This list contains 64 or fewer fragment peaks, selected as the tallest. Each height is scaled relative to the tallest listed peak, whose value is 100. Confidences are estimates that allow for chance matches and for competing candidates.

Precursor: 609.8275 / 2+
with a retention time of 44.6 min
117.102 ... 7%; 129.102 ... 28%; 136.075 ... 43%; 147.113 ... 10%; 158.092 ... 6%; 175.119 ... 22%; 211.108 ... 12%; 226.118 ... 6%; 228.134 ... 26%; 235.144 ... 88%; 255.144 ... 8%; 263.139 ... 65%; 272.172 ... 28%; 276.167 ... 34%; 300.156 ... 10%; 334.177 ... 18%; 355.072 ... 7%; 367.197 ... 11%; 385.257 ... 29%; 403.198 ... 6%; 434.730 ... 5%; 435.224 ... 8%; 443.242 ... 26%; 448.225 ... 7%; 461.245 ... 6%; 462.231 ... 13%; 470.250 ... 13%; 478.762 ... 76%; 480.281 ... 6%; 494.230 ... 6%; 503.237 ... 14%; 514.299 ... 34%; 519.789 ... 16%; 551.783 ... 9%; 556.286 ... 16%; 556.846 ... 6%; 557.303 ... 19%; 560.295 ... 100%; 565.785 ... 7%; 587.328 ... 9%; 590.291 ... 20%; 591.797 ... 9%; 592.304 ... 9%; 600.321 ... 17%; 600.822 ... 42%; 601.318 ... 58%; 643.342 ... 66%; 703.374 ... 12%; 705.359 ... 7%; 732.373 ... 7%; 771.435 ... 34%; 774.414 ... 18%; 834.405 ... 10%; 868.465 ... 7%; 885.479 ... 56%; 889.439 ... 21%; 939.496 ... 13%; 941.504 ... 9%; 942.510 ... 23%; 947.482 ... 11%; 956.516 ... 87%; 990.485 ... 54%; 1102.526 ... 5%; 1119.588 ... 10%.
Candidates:
- VYANKEELPR: confident
PTMs: none
Explained intensity: 66%
Bond coverage: 9 of 9
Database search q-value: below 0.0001
Precursor neutral mass: 1217.640 Da
Order not fixed by the main ion series: none
Fragment matches: 560.295 = y9++, 235.144 = a2, 956.516 = y8, 478.762 = y8++, 643.342 = y5, 263.139 = b2, 601.318 = parent-NH3++, 885.479 = y7, 136.075 = immonium Y, 600.822 = parent-H2O++, 514.299 = y4, 771.435 = y6, 385.257 = y3, 272.172 = y2, 443.242 = y7++, 175.119 = y1, 334.177 = b3, 939.496 = y8-NH3, 470.250 = y8-NH3++, 947.482 = b8, 1119.588 = y9, 834.405 = b7, 551.783 = y9-NH3++, 255.144 = y2-NH3, 705.359 = b6, 448.225 = b4, 158.092 = y1-NH3, 434.730 = y7-NH3++

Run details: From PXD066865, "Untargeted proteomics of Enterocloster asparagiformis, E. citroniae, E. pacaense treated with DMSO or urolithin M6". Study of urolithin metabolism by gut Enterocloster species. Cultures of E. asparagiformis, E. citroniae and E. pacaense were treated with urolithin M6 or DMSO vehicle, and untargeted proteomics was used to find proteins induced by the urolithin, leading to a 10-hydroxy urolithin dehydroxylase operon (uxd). Sample details: material: cell lysate; treatment: vehicle (DMSO); time: 4 h. The digest was prepared with trypsin. MS used: Orbitrap Fusion.